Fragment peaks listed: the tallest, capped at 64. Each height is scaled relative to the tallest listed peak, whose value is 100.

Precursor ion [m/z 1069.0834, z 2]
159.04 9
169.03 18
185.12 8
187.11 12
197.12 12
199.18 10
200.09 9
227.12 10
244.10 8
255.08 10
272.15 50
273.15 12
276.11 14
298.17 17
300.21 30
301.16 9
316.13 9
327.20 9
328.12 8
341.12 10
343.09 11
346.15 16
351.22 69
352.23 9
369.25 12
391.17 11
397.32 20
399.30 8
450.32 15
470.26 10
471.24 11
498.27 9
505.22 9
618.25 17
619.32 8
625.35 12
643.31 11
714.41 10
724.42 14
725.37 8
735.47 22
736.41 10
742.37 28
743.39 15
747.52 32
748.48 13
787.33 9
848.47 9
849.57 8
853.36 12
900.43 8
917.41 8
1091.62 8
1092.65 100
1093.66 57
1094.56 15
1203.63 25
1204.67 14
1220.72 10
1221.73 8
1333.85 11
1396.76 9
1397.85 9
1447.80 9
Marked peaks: 351.22 [y3] | 450.32 [y4] | 747.52 [y7] | 848.47 [y8] | 498.27 [y9++] | 1092.65 [y10] | 1220.72 [y11] | 1333.85 [y12] | 1447.80 [y13] | 724.42 [y13++] | 300.21 [b2] | 917.41 [b7] | 787.33 [b6-NH3] | 900.43 [b7-NH3] | 272.15 [a2] | 352.23 [y3 isotope] | 748.48 [y7 isotope] | 1093.66 [y10 isotope] | 1221.73 [y11 isotope]
Possible sequences: {"WIFQDNLQPFTPSLVPVK(+8.01)": 0.99}
PTMs: a heavy SILAC label on K18
Formula: C97[13C]6H153N21[15N]2O26
Error: +1.1 ppm
Cleavages seen: 10 of 17
Measured neutral mass: 2136.152 Da
Residues the ladder does not order: W1-I2, F3-D5, P12-L14, P16-K18

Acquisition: The biological material was derived from Homo sapiens. Which instrument? Orbitrap Fusion. The fragment scans are low resolution (about ±0.5 m/z).